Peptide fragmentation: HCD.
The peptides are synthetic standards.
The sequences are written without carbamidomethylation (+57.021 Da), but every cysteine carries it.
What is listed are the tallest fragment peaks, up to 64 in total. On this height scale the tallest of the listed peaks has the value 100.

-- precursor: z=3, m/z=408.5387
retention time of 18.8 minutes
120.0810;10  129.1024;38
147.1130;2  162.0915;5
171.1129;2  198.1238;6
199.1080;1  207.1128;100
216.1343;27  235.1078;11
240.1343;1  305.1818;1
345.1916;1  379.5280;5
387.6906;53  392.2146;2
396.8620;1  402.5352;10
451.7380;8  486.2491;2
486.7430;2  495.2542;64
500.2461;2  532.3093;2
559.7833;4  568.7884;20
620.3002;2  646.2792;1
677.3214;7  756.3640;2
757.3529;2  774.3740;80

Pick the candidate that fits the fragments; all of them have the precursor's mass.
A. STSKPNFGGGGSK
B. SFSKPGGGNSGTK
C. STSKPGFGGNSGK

Best fit: B

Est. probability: 99%
Fragment ions: 120.0810: immonium F, 129.1024: y1-H2O, 147.1130: y1, 198.1238: SK-H2O internal, 207.1128: a2, 216.1343: SK internal, 235.1078: b2, 305.1818: y3, 379.5280: y12^3, 387.6906: y9^2, 392.2146: y4, 402.5352: prec-H2O^3, 451.7380: y10^2, 486.2491: y11-H2O^2, 486.7430: y11-NH3^2, 495.2542: y11^2, 559.7833: y12-H2O^2, 568.7884: y12^2, 620.3002: y7, 677.3214: y8, 756.3640: y9-H2O, 757.3529: y9-NH3, 774.3740: y9